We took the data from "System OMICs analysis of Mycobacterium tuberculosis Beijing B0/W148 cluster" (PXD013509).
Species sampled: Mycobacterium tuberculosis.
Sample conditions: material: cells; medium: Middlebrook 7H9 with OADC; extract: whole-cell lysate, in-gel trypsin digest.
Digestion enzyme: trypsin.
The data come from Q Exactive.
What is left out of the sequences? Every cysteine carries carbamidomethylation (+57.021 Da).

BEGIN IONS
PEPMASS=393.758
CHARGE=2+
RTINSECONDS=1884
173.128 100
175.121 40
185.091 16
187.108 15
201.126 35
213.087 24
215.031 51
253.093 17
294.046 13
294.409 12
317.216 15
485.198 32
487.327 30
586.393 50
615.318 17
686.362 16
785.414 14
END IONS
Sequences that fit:
1. SLVVAGIK (0.90)
Elemental formula: C36H67N9O10 | Theoretical neutral mass: 785.5011 Da | Backbone bonds with an ion: 3 of 7 | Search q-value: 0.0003 | Precursor neutral mass: 785.501 Da | Residues whose order the peaks leave open: S1-L2, V4-A5, G6-K8
What each peak is: y3 317.216, y5 487.327, y6 586.393, b2 201.126, a2 173.128